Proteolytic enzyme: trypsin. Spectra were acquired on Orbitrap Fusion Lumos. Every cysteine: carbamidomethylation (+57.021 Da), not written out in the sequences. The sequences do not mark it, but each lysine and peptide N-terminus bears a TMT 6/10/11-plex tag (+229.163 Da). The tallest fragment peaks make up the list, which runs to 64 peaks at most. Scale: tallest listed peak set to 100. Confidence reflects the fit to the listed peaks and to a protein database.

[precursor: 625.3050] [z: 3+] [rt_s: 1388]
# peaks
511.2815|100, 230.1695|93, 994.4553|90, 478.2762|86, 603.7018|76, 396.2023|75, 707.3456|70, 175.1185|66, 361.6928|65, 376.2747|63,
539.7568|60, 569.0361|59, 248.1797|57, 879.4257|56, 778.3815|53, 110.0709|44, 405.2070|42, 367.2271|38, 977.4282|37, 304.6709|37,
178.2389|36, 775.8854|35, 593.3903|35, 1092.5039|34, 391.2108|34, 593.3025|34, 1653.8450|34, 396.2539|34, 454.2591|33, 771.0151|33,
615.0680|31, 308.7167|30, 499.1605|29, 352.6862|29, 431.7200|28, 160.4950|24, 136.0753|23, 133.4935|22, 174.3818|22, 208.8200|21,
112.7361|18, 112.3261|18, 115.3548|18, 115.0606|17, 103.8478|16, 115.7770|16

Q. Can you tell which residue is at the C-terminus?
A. Arginine (R).

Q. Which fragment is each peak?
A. 110.0709 = imm H, 175.1185 = y1, 230.1695 = whole tag, 304.6709 = b4(2+), 352.6862 = b5-H2O(2+), 361.6928 = b5(2+), 367.2271 = b1, 396.2023 = b6-H2O(2+), 405.2070 = b6(2+), 431.7200 = b7-H2O(2+), 454.2591 = b2, 478.2762 = y4, 511.2815 = b3, 539.7568 = b9-H2O(2+), 593.3025 = y5, 707.3456 = y6, 778.3815 = y7, 879.4257 = y8, 977.4282 = y9-NH3, 994.4553 = y9

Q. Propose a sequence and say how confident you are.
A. HSGPNSADTANDGFVR
Estimated confidence: 99%

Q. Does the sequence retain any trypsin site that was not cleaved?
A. There are none.

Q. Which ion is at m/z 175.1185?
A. m/z 175.1185 corresponds to y1, i.e. the last residue (R), charge 1+.

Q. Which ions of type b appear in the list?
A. b1, b2, b3, b4, b5 and b6.

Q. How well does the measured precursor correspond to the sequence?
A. Theory gives m/z 625.3045; the error is then +0.8 ppm.